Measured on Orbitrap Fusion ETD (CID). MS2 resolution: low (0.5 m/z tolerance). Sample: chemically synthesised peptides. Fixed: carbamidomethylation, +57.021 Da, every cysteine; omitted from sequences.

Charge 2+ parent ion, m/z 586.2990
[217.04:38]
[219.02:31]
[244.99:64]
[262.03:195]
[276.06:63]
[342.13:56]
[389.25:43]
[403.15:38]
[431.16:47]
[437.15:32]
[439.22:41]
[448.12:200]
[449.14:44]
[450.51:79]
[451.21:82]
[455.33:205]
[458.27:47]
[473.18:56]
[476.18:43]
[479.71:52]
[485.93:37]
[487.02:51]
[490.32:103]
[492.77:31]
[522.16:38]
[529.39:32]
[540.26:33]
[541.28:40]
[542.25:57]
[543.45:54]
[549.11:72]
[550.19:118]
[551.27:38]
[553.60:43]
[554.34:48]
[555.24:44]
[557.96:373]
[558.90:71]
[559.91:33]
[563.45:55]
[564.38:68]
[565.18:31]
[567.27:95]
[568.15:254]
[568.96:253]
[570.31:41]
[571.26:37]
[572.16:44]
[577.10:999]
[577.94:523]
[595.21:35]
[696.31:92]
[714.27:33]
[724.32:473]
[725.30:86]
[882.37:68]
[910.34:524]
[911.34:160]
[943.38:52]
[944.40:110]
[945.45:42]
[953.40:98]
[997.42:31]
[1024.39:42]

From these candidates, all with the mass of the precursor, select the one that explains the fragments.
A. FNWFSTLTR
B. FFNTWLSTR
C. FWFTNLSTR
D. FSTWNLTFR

A. b and y ions with a match: 12 for A, 6 for B, 5 for C and 3 for D.

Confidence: high, 99%
Ions assigned: 244.99 b2-NH3; 262.03 b2; 276.06 y2; 389.25 y3; 431.16 b3-NH3; 448.12 b3; 449.14 b3 M+1; 473.18 y4-NH3; 490.32 y4; 567.27 a4; 595.21 b4; 724.32 y6; 725.30 y6 M+1; 910.34 y7; 911.34 y7 M+1; 997.42 b8; 1024.39 y8